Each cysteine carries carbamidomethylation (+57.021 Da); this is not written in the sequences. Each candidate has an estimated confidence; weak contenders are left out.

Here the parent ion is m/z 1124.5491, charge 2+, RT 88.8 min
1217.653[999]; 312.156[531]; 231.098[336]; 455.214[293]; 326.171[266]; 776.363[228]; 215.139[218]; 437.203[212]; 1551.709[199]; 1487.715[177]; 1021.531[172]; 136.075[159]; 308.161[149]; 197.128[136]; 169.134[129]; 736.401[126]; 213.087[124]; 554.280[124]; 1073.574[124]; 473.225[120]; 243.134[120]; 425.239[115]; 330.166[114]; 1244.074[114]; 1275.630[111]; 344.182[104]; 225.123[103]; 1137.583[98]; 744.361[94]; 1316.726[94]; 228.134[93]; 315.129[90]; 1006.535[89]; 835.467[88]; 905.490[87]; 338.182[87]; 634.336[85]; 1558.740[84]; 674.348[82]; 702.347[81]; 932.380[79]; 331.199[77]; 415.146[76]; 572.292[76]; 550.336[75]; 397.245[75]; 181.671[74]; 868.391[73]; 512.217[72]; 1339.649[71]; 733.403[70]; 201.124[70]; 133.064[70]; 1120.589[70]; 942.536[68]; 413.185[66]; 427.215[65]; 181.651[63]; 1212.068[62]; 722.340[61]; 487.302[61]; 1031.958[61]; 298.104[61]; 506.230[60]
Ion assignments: 338.182 y2 +YR, 550.336 y4 +IV, 736.401 y6 +GE, 835.467 y7 +V, 1021.531 y9 +GE, 1120.589 y10 +V, 1217.653 y11 +P, 1316.726 y12 +V, 932.380 b8, 1551.709 b15-H2O, 312.156 int(DVP), 136.075 imm. Y
Leading candidate: VVDQNM[Oxidation]NDVPVGEVGEIVYR (confidence 0.90)
Calculated monoisotopic mass: 2247.0841 Da
Precursor error: -0.2 ppm
Explained intensity: 32%
Further peaks fit a co-eluting peptide: ELTEVQGEPVDIGGYYAPDSDMTTAVM[Oxidation]RPSK, charge 3, m/z 1124.86; its peaks: 243.134 b2, 331.199 y3, 344.182 b3, 473.225 b4, 487.302 y4, 572.292 b5, 634.336 y5, 733.403 y6, 905.490 y8, 1006.535 y9, 1137.583 y10

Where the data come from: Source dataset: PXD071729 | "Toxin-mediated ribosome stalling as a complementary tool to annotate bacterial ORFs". In terms of species, the sample is from Mycobacterium tuberculosis H37Rv. Protease used: trypsin. Acquisition was done on Orbitrap Eclipse.